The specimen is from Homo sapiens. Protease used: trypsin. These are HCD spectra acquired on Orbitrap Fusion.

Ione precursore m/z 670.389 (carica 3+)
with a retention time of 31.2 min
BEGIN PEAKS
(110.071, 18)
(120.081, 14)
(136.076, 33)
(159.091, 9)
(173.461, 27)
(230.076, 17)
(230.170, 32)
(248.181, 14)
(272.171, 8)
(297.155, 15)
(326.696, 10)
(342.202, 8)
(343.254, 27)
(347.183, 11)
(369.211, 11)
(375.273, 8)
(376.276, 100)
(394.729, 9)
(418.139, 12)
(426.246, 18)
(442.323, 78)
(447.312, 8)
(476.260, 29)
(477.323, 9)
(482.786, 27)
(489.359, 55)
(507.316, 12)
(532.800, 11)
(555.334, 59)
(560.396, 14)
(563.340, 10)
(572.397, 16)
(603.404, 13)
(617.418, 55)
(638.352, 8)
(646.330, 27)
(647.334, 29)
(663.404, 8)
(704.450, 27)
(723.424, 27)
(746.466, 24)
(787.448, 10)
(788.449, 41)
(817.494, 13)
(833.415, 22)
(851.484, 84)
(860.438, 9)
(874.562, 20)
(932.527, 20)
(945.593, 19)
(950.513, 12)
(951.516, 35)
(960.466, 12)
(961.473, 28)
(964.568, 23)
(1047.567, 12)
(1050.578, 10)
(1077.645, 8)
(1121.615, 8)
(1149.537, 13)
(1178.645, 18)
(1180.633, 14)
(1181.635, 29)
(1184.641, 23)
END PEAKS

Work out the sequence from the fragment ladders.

Precursor m/z = 670.389, charge = 3+, neutral mass = 2008.145 Da.

y-ion series, C-terminus onward, starting at 19.018 (water plus a proton):
y1 376.276: +357.258 = K(+229.16)
y2 489.359: +113.083 = L/I
y3 560.396: +71.037 = A
y4 617.418: +57.022 = G
y5 746.466: +129.048 = E
y6 817.494: +71.028 = A
y7 932.527: +115.033 = D
Remaining mass between the last y ion and MH+: 1076.63 = an unread stretch

From a start of one proton (1.007), the b ions read from the N-terminal end:
b? 555.334: +554.327 = an unread stretch
b? 723.424: +168.090 = possibly A + P
b? 851.484: +128.060 = Q
b? 964.568: +113.084 = L/I
b? 1077.645: +113.077 = L/I

Result: [554.327 Da][168.090 Da]QLLDAEGALK(tmt), incomplete where a mass is shown. Read L as L or I.

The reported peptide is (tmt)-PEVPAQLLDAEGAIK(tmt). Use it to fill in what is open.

The gap of 554.327 is (tmt)-PEV, calculated 554.327.
The gap of 168.090 is PA, calculated 168.090.
The peptide's calculated mass is 2008.161 Da.

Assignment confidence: 0.90
Fragment assignments: [(230.17, "intact tag"), (297.16, "PAQ internal"), (342.20, "LLD internal"), (376.28, "y1"), (489.36, "y2"), (555.33, "b3"), (560.40, "y3"), (617.42, "y4"), (638.35, "PAQLLD internal"), (723.42, "b5"), (746.47, "y5"), (817.49, "y6"), (851.48, "b6"), (932.53, "y7"), (964.57, "b7"), (1077.65, "b8")]